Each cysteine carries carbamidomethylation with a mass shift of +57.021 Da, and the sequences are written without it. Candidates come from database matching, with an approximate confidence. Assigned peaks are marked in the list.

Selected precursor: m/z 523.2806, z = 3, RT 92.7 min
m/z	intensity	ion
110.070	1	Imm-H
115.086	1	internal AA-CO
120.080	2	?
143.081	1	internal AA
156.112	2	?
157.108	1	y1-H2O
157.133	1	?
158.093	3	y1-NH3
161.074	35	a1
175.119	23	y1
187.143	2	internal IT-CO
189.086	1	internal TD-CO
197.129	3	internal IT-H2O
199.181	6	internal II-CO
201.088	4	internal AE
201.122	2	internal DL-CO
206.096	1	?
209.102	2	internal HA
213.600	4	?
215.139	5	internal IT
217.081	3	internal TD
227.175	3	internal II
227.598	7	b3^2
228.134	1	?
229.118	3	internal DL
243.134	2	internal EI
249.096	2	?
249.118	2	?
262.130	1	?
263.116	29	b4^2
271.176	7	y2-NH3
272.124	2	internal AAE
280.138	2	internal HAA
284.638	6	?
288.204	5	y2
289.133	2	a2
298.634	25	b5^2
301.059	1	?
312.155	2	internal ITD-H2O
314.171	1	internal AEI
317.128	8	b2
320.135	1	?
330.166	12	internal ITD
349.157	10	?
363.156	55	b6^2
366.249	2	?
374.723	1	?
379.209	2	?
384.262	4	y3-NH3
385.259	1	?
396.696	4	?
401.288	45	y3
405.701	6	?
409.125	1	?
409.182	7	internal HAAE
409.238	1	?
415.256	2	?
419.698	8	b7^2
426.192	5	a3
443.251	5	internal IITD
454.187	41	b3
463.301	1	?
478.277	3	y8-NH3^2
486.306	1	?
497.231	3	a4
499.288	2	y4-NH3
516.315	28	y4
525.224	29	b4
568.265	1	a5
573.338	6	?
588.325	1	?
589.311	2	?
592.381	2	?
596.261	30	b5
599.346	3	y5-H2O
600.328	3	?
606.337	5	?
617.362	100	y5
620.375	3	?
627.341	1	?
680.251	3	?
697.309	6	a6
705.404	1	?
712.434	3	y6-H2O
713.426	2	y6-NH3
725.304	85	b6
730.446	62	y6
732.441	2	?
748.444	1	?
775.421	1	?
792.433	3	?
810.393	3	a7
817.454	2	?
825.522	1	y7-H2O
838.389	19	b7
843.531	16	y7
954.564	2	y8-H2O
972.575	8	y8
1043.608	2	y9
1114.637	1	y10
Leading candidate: [+28.0313]-CQHAAEIITDLLR
P(correct): 0.90
Runners-up: none in contention
Mods: dimethylation on the N-terminus | Formula: C67H114N20O21S | Monoisotopic mass: 1566.8188 Da | Matched intensity: 89% | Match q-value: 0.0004 | Source protein: Far upstream element-binding protein 1 (Fubp1, Q91WJ8) | Neutral mass: 1566.820 Da

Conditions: This sample is of Mus musculus origin. Conditions of this sample: strain: C57BL/6; material: primary cortical neurons (embryonic, 7 days in vitro); medium: neurobasal medium with B27; extract: N-terminal peptide enrichment (TAILS); fraction: fraction 2. The proteins were cleaved with trypsin. Acquired on LTQ Orbitrap with HCD.